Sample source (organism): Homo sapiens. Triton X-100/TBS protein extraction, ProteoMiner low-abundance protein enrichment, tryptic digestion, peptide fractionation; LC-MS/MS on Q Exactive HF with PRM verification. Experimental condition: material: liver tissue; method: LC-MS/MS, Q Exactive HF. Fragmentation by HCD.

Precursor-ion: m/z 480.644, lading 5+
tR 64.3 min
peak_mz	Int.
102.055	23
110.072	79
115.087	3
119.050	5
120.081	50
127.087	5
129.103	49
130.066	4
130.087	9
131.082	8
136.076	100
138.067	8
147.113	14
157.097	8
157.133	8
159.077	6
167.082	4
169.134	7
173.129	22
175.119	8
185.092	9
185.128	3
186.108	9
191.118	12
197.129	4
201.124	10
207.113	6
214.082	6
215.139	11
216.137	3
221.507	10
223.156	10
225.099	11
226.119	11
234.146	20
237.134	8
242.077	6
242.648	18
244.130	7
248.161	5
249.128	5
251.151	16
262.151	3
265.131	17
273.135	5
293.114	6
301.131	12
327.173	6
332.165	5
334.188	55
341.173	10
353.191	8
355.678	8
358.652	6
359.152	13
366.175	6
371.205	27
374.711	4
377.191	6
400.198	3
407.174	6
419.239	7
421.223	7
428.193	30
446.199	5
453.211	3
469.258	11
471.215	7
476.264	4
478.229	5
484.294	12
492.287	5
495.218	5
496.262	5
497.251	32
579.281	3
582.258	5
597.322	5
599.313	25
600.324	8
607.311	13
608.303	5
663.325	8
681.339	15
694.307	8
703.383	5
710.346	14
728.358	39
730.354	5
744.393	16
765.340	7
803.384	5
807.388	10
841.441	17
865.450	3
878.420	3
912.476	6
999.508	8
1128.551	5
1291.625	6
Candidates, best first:
1) PVHYPSLADKYESALEDLHSK 99%
Chemical formula: C108H163N27O35 | Monoisotopic mass: 2398.1805 Da | Explained intensity: 70% | Bonds covered: 18 of 20 | Protein: Aldehyde oxidase (AOX1, Q06278) | Precursor neutral mass: 2398.184 Da
Peak annotations: {"102.06": "imm E", "110.07": "imm H", "129.10": "y1-H2O+", "130.09": "y1-NH3+", "131.08": "internal SA-CO", "136.08": "imm Y", "147.11": "y1+", "157.10": "internal PS-CO", "157.13": "internal LA-CO", "159.08": "internal SA", "167.08": "internal PS-H2O", "169.13": "a2+", "173.13": "internal SL-CO", "185.09": "internal PS", "185.13": "internal LA", "186.11": "y3++", "197.13": "b2+", "201.12": "internal SL", "216.14": "y2-H2O+", "223.16": "internal LH-CO", "225.10": "internal HS", "234.15": "y2+", "237.13": "internal VH", "242.65": "y4++", "244.13": "internal DK", "249.13": "b4++", "251.15": "internal LH", "273.14": "internal HY-CO", "293.11": "internal YE", "301.13": "internal HY", "332.17": "b6-H2O++", "334.19": "b3+", "341.17": "b6++", "353.19": "y3-H2O+", "355.68": "y6-H2O++", "366.18": "internal DLH", "371.21": "y3+", "400.20": "internal VHY", "421.22": "y7++", "453.21": "internal DLHS", "469.26": "a4+", "478.23": "internal ADKY", "484.29": "y4+", "495.22": "internal EDLH", "497.25": "b4+", "599.31": "y5+", "663.33": "b6-H2O+", "681.34": "b6+", "710.35": "y12++", "728.36": "y6+", "803.38": "y14++", "841.44": "y7+", "865.45": "b8+", "912.48": "y8+", "999.51": "y9+", "1128.55": "y10+", "1291.63": "y11+"}